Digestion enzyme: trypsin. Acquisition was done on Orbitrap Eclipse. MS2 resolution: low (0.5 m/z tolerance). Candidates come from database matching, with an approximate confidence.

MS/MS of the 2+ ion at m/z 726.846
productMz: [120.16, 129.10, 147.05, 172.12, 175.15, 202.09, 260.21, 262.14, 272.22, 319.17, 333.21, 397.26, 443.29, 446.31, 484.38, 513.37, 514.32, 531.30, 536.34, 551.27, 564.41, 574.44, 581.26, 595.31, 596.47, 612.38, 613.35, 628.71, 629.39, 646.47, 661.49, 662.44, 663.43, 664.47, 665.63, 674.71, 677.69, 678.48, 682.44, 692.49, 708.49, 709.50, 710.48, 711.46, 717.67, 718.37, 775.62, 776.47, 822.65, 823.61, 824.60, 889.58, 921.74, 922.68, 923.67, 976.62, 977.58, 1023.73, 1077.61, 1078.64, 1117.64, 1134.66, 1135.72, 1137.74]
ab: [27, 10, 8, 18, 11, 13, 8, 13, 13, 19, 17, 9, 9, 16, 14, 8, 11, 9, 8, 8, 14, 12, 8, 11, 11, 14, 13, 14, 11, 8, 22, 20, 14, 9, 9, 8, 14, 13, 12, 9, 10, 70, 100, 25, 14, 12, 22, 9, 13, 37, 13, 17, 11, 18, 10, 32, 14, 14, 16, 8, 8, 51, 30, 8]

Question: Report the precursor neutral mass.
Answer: Using (m/z − 1.00728) × 2, the mass is 1451.677 Da.

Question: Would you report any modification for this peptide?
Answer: Negative.

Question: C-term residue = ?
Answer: R = arginine.

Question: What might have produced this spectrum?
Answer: NGFGTSNNSQLASR (prob. 0.99)

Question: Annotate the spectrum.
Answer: y1 (175.15), y2 (262.14), y3 (333.21), y4 (446.31), y5 (574.44), y6 (661.49), y7 (775.62), y8 (889.58), y9 (976.62), y10 (1077.61), y11 (1134.66), b2 (172.12), b3 (319.17), b6 (564.41), y11-NH3 (1117.64), a6 (536.34), immonium F (120.16), y7 M+1 (776.47), y9 M+1 (977.58), y10 M+1 (1078.64), y11 M+1 (1135.72)

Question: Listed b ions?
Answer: b2, b3 and b6.

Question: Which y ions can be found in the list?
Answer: y1, y2, y3, y4, y5, y6, y7, y8, y9, y10 and y11.